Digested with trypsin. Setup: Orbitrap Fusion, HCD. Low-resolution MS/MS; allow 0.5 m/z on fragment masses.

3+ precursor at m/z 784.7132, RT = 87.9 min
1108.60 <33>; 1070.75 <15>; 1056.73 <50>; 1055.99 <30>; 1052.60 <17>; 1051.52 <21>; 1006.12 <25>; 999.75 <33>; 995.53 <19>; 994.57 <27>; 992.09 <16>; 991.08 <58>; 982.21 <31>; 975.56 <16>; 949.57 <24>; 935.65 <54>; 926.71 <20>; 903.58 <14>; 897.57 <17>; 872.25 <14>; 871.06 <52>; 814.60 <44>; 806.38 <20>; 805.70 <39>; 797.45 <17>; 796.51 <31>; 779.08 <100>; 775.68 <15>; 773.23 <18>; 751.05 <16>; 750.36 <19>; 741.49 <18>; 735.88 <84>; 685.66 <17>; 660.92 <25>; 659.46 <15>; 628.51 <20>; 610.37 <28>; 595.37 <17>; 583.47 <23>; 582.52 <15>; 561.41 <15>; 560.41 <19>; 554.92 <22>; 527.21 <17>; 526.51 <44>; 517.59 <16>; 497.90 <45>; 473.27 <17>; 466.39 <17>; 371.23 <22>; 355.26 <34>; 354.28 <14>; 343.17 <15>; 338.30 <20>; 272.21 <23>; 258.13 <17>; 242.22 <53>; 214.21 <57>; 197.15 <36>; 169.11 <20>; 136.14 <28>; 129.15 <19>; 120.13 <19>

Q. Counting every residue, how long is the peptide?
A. 21 amino acid residues.

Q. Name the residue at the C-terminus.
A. R, arginine.

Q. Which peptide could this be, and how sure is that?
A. QLLQELQES[+27.9949]FGGPTGEHNSPR (confidence 90%)

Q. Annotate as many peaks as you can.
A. 120.13 (F immonium) | 214.21 (a2) | 242.22 (b2) | 272.21 (y2) | 338.30 (b3-NH3) | 355.26 (b3) | 473.27 (y4) | 497.90 (y9++) | 526.51 (y10++) | 554.92 (y11++) | 595.37 (b5-NH3) | 610.37 (y5) | 628.51 (y12++) | 750.36 (y14++) | 796.51 (y7) | 797.45 (y7 iso1) | 814.60 (y15++) | 871.06 (y16++) | 897.57 (y8) | 935.65 (y17++) | 994.57 (y9) | 995.53 (y9 iso1) | 999.75 (y18++) | 1051.52 (y10) | 1052.60 (y10 iso1) | 1055.99 (y19++) | 1108.60 (y11)

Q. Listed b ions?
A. b2 and b3.